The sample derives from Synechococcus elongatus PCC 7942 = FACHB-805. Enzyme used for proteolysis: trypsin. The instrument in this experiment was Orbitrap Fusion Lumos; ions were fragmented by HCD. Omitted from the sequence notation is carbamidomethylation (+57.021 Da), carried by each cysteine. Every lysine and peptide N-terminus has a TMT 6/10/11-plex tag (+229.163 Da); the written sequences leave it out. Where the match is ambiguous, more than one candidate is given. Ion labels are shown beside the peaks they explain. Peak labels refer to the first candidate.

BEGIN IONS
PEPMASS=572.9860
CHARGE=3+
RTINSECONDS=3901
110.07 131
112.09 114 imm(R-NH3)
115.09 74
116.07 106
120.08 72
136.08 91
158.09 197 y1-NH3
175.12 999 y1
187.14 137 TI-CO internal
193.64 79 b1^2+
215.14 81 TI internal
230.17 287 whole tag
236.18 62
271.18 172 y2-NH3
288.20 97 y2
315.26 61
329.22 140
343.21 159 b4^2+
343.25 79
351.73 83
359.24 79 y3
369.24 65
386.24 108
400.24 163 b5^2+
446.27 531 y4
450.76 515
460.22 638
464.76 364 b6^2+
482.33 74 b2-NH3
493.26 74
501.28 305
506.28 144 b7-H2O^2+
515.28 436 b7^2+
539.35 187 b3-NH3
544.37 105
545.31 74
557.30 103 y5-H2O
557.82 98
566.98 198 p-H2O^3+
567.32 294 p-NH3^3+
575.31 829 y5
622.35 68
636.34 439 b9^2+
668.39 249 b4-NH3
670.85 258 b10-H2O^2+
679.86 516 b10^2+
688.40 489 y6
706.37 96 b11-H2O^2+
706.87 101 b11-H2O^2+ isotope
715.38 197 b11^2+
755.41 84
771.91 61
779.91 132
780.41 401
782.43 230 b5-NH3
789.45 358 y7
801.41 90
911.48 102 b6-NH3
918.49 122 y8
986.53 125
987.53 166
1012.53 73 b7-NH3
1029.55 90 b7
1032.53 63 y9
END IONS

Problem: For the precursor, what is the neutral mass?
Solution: The expression (m/z − 1.00728) × 3 evaluates to 1715.936 Da.

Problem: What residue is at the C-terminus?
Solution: Arginine, written R.

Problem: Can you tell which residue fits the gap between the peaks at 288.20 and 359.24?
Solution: They sit 71.04 apart, and that matches alanine (A) (residue mass 71.04).

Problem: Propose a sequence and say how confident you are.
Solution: {"RLGENETIESALR": 0.99}

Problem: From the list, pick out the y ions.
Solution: y1, y2, y3, y4, y5, y6, y7, y8 and y9.

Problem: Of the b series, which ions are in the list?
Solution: b1, b4, b5, b6, b7, b9, b10 and b11.

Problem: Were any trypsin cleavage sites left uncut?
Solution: 1 missed: after R1.